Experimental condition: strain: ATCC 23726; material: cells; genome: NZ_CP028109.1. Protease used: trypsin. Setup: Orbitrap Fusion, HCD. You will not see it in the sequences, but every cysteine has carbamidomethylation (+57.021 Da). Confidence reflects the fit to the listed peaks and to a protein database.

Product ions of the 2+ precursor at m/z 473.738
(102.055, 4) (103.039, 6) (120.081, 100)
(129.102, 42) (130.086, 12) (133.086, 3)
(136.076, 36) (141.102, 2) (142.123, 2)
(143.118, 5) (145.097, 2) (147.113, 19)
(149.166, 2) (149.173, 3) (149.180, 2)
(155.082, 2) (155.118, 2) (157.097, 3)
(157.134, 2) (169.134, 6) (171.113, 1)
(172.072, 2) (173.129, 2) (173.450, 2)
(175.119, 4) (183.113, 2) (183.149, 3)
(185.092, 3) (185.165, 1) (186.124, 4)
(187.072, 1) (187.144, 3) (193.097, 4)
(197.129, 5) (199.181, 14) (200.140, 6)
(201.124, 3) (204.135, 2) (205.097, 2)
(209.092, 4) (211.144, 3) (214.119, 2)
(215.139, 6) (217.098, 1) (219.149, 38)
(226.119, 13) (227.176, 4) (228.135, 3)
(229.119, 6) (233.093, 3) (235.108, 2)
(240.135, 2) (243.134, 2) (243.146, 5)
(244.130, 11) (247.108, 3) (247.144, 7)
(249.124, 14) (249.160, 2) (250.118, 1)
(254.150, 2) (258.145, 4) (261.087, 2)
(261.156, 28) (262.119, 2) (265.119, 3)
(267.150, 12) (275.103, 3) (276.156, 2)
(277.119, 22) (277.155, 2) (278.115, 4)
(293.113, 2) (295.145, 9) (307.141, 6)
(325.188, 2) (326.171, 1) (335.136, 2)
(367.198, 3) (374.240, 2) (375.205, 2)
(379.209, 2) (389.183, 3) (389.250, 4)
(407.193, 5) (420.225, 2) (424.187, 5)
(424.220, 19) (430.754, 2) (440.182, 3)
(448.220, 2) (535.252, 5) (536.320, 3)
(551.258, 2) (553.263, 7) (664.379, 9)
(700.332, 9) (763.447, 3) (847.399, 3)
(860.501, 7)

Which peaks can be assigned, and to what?
- 147.113: y1
- 261.156: y2
- 424.220: y3
- 553.263: y4
- 700.332: y5
- 847.399: y6
- 247.144: b2
- 129.102: y1-H2O
- 130.086: y1-NH3
- 243.146: y2-H2O
- 244.130: y2-NH3
- 407.193: y3-NH3
- 535.252: y4-H2O
- 219.149: a2
- 249.124: internal FE-CO
- 250.118: internal YN-CO
- 265.119: internal EY-CO
- 267.150: internal FF-CO
- 275.103: internal EY-H2O
- 277.119: internal FE
- 278.115: internal YN
- 293.113: internal EY
- 295.145: internal FF
- 424.187: internal FFE
- 440.182: internal FEY
- 102.055: immonium E
- 120.081: immonium F
- 136.076: immonium Y

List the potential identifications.
- VFFEYNK (0.99)
Probably co-isolated: IIGGGYPVGAFGGKK, charge 3, m/z 474.27; its peaks: b2 227.176, y4 389.250, y5 536.320, y7 664.379, y8 763.447, y9 860.501